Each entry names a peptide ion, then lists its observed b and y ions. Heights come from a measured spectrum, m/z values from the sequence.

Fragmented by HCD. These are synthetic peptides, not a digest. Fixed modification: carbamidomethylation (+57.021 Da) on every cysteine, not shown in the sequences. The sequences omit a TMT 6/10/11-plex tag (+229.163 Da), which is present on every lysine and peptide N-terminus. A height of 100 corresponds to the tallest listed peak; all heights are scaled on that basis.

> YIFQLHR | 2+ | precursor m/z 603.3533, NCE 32
175.119	100	y(1)+
312.178	10	y(2)+
393.234	36	b(1)+
425.262	6	y(3)+
506.318	26	b(2)+
516.297	8	b(6)++
553.320	5	y(4)+
653.386	18	b(3)+
700.389	15	y(5)+
781.445	43	b(4)+
813.473	23	y(6)+
894.529	38	b(5)+
1031.588	14	b(6)+

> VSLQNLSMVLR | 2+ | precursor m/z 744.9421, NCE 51
175.119	100	y(1)+
288.203	14	y(2)+
329.239	58	b(1)+
387.271	8	y(3)+
416.271	84	b(2)+
518.312	5	y(4)+
529.355	49	b(3)+
605.344	6	y(5)+
657.413	59	b(4)+
718.428	4	y(6)+
771.456	56	b(5)+
832.471	2	y(7)+
884.540	8	b(6)+
960.530	2	y(8)+
971.572	6	b(7)+
1160.646	3	y(10)+

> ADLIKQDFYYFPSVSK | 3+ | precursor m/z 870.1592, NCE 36
301.207	6	b(1)+
373.734	8	y(5)++
376.276	14	y(1)+
416.234	27	b(2)+
447.268	2	y(6)++
463.308	30	y(2)+
500.334	8	b(5)++
529.318	11	b(3)+
562.376	12	y(3)+
564.363	7	b(6)++
621.877	100	b(7)++
642.402	10	b(4)+
649.408	16	y(4)+
695.411	38	b(8)++
746.461	96	y(5)+
776.942	57	b(9)++
858.474	48	b(10)++
893.529	27	y(6)+
932.008	25	b(11)++
984.038	4	y(12)++
999.660	2	b(5)+
1024.051	2	b(13)++
1040.580	2	y(13)++
1056.593	14	y(7)+
1097.122	5	y(14)++
1127.719	1	b(6)+
1154.635	2	y(15)++
1219.656	6	y(8)+
1242.746	5	b(7)+
1366.724	10	y(9)+
1389.814	3	b(8)+
1481.751	2	y(10)+
1552.878	3	b(9)+
1609.810	2	y(11)+
1715.941	3	b(10)+
1863.009	2	b(11)+

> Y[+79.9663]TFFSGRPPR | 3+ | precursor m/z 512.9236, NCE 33
175.119	30	y(1)+
185.116	8	y(3)++
263.166	9	y(4)++
272.172	4	y(2)+
291.677	31	y(5)++
335.193	60	y(6)++
369.224	98	y(3)+
408.727	34	y(7)++
473.200	11	b(1)+
482.262	13	y(8)++
532.785	19	y(9)++
574.248	40	b(2)+
582.347	6	y(5)+
584.773	61	b(7)++
669.379	9	y(6)+
681.826	13	b(9)++
721.316	100	b(3)+
868.384	25	b(4)+
955.416	3	b(5)+
1012.438	5	b(6)+

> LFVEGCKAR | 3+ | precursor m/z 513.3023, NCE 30
175.119	25	y(1)+
246.156	3	y(2)+
302.211	2	y(3)++
343.254	18	b(1)+
382.226	1	y(4)++
410.737	100	y(5)++
475.258	4	y(6)++
490.323	26	b(2)+
524.792	8	y(7)++
589.391	25	b(3)+
598.326	34	y(8)++
603.414	4	y(3)+
646.875	27	b(7)++
682.394	40	b(8)++
718.434	42	b(4)+
775.455	5	b(5)+
820.466	4	y(5)+
935.486	1	b(6)+
949.509	3	y(6)+
1048.577	2	y(7)+
1195.646	2	y(8)+

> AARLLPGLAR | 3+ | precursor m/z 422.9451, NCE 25
175.119	46	y(1)+
246.156	2	y(2)+
257.161	36	y(5)++
264.676	43	b(3)++
301.207	3	b(1)+
313.703	2	y(6)++
321.218	10	b(4)++
359.240	2	y(3)+
372.244	4	b(2)+
377.760	22	b(5)++
416.262	10	y(4)+
426.287	2	b(6)++
454.798	23	b(7)++
483.814	3	y(9)++
511.340	67	b(8)++
513.314	100	y(5)+
546.858	83	b(9)++
626.398	14	y(6)+
739.482	19	y(7)+
908.588	2	b(7)+
1021.672	2	b(8)+

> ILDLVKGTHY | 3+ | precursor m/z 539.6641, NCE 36
182.081	4	y(1)+
319.140	35	y(2)+
343.254	16	b(1)+
417.737	6	y(5)++
420.188	3	y(3)+
456.338	8	b(2)+
477.209	5	y(4)+
523.813	11	y(7)++
570.891	48	b(6)++
571.365	85	b(3)+
599.402	58	b(7)++
637.869	3	y(9)++
649.926	100	b(8)++
684.449	51	b(4)+
718.456	4	b(9)++
783.518	13	b(5)+
834.467	9	y(5)+
933.536	3	y(6)+
1161.646	2	y(8)+